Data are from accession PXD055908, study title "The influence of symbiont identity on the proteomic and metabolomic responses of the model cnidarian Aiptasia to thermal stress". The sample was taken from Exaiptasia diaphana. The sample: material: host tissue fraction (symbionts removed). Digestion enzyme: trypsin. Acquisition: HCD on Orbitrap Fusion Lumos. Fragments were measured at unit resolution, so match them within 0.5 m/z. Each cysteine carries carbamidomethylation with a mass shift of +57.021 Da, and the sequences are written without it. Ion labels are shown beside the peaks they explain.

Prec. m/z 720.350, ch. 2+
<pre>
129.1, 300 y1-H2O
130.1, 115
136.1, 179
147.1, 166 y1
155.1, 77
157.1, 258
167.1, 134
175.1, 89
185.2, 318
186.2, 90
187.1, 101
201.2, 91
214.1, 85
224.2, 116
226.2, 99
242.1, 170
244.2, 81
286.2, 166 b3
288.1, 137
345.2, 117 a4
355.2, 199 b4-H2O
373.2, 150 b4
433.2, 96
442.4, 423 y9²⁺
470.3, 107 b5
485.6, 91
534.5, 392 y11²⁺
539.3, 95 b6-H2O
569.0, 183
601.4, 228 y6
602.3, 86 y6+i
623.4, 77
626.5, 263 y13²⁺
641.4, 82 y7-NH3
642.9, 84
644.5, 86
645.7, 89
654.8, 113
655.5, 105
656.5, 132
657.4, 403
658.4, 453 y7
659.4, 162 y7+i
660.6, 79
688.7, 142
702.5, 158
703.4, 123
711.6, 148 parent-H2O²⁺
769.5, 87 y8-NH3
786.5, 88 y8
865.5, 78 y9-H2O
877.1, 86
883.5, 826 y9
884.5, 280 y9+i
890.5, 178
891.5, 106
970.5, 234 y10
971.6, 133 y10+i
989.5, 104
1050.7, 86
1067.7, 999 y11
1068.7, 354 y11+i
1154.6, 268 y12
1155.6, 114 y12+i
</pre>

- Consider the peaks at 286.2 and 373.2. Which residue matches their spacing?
  Gap: 87.0 | Match: serine (S) | Residue mass: 87.0

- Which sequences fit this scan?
  * MGPSPSPQGPGSNVK | confident, 99%

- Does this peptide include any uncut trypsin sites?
  No site was missed.

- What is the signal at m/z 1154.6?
  m/z 1154.6 is labelled y12, which refers to the last 12 residues (SPSPQGPGSNVK), charge 1+.

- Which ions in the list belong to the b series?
  b3, b4 and b5.